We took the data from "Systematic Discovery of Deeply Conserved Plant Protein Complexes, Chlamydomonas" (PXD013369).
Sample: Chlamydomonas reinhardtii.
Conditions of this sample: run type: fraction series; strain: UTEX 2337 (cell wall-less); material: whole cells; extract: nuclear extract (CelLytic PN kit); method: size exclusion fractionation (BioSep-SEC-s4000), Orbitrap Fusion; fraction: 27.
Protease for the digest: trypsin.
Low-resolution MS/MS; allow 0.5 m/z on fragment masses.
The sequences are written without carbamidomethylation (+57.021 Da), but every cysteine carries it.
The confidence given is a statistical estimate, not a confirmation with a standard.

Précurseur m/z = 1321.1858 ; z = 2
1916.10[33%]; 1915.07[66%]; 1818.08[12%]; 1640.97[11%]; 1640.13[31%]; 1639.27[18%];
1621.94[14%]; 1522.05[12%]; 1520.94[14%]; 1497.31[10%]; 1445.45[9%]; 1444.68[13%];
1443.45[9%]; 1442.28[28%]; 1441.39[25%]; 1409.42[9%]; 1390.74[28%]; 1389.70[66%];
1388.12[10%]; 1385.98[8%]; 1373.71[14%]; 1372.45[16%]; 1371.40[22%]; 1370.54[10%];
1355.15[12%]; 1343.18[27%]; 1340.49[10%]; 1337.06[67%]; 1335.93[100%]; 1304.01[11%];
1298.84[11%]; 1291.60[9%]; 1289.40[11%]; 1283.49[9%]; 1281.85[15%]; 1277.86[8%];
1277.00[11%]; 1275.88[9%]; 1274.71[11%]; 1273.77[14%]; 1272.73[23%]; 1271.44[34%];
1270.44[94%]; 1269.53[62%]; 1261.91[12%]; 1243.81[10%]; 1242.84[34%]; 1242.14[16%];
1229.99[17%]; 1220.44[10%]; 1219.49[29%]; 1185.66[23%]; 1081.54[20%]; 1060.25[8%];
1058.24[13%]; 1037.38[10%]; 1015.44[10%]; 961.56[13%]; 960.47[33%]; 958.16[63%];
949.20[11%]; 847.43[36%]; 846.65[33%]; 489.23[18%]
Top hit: LALLTTNPPVTFTSPKPATSDCPGR
Posterior probability: 90%
Mods: only the fixed ones | Molecular formula: C116H189N31O37S | Theoretical neutral mass: 2640.3581 Da | Precursor mass error: -0.4 ppm | Bond coverage: 9 of 24 | From protein: Pherophorin domain-containing protein (CHLRE_14g609850v5, A0A2K3CX54) | Precursor neutral mass: 2640.357 Da | Order not shown by the fragments: L1-N7, P9-V10, P15-K16, P17-D21, C22-R25
Explained peaks:
489.23,y4
960.47,y9
1185.66,y11
1272.73,y12
1373.71,y13
1520.94,y14
1621.94,y15
1818.08,y17
1915.07,y18
958.16,y18^2
949.20,y18-H2O^2
961.56,y9 M+1
1273.77,y12 M+1
1522.05,y14 M+1
1916.10,y18 M+1